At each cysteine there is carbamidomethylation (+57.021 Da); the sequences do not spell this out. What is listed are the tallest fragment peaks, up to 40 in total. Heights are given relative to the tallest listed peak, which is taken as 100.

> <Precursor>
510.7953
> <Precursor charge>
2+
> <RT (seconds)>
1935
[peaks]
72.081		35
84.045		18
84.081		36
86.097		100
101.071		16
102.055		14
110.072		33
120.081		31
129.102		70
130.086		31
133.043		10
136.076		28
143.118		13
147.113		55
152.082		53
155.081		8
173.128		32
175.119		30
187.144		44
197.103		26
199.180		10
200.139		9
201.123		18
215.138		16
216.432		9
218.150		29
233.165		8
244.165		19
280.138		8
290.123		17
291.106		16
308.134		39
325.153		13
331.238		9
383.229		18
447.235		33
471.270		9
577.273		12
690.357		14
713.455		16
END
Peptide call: (ac)-HQPTAIIAK
ID confidence: 85%
Alternative assignments: none found
Modified residues: acetylation on the N-terminus
Formula: C46H77N13O13
Precursor mass error: -0.3 ppm
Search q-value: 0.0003
Protein match: Transketolase (Tkt, P40142)
Protein positions: 233-241
Observed mass: 1019.576 Da
Identified fragments:
mz,ion
86.097,immonium L/I
129.102,y1-H2O
147.113,y1
152.082,a1
308.134,b2
84.081,immonium K-NH3
110.072,immonium H
130.086,y1-NH3
218.150,y2
383.229,PTAI internal
201.123,y2-NH3
84.045,immonium Q-NH3
290.123,b2-H2O
101.071,immonium Q
713.455,y7
291.106,b2-NH3
690.357,b6
577.273,b5
331.238,y3
200.139,y2-H2O
280.138,a2

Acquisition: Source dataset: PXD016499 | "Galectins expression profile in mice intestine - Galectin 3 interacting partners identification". Taxonomy: Mus musculus. Recorded for this sample: strain: C57BL/6; material: jejunum enterocytes. The proteins were cleaved with trypsin. Fragmentation was carried out by HCD.